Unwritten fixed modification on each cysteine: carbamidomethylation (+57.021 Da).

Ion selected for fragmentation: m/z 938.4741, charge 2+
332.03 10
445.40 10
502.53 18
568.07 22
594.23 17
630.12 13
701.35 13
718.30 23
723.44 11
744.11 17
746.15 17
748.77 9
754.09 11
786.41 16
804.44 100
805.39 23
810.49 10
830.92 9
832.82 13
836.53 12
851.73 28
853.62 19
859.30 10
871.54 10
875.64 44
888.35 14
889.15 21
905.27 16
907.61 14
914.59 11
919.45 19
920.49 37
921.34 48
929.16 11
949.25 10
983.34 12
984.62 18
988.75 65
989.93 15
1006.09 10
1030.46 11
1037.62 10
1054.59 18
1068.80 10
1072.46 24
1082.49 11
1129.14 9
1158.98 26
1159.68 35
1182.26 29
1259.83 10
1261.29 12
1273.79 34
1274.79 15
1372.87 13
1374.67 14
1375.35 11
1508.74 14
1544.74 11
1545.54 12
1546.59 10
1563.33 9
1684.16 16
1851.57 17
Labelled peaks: 445.40 [y4]; 502.53 [y5 +G]; 804.44 [y8 +SSQ]; 875.64 [y9 +A]; 988.75 [y10 +L]; 1158.98 [y12 +GL]; 1273.79 [y13 +D]; 1372.87 [y14 +V]; 744.11 [y15++ +N]; 851.73 [y18++ +SGA]; 718.30 [b8]; 888.35 [b10 +GL]; 1072.46 [b12 +LA]; 1159.68 [b13 +S]; 1374.67 [b15 +SQ]; 1544.74 [b17 +GI]; 701.35 [b8-NH3]; 871.54 [b10-NH3]; 984.62 [b11-NH3]; 1054.59 [b12-H2O]; 805.39 [y8 13C]; 989.93 [y10 13C]; 1274.79 [y13 13C]; 1545.54 [b17 13C]
ID: SSSGANVDGLLASSQGIANK [firm]
Mods: none; Chemical formula: C76H130N24O31; Theoretical neutral mass: 1874.9334 Da; Error: +0.1 ppm; Explained intensity: 50%; Species: Amphora coffeiformis

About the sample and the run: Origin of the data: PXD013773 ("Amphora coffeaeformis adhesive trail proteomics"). The sample is from Amphora coffeiformis. Enzyme: trypsin. Low-resolution MS/MS; allow 0.5 m/z on fragment masses.